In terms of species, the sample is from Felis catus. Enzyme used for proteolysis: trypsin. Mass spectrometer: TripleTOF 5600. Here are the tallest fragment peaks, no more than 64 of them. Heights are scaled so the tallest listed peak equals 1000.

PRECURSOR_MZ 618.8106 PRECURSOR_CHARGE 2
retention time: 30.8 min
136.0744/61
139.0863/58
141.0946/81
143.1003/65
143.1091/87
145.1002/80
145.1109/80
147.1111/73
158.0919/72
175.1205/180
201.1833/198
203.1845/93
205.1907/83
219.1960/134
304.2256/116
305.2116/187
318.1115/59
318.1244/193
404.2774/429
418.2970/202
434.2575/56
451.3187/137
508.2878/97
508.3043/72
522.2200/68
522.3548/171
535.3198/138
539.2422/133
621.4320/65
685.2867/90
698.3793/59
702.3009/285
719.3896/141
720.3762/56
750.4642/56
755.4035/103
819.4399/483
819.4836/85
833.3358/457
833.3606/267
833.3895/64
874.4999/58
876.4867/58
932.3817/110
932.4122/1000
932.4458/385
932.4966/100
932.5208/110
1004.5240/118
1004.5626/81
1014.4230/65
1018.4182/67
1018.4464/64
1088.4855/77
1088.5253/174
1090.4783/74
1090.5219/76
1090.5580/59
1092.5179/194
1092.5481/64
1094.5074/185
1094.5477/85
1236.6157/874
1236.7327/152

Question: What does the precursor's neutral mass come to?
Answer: The m/z less the proton mass (1.00728), all multiplied by 2, is 1235.607 Da.

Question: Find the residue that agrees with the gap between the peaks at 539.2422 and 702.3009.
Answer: The distance between the peaks is 163.0587, which fits the residue mass of tyrosine (Y), 163.0633.

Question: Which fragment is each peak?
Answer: 136.0744 (Imm-Y), 158.0919 (y1-NH3), 175.1205 (y1), 305.2116 (cleaved tag), 318.1244 (y2-NH3), 404.2774 (b1), 522.2200 (y4-NH3), 535.3198 (b2), 539.2422 (y4), 685.2867 (y5-NH3), 698.3793 (b3), 702.3009 (y5), 755.4035 (b4), 833.3358 (y6), 1236.6157 (p)

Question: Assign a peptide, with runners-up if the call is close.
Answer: {"(itraq8)-VMYGFC(cam)R": "98%"}

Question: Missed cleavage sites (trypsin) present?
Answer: No missed cleavages.

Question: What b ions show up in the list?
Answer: b1, b2, b3 and b4.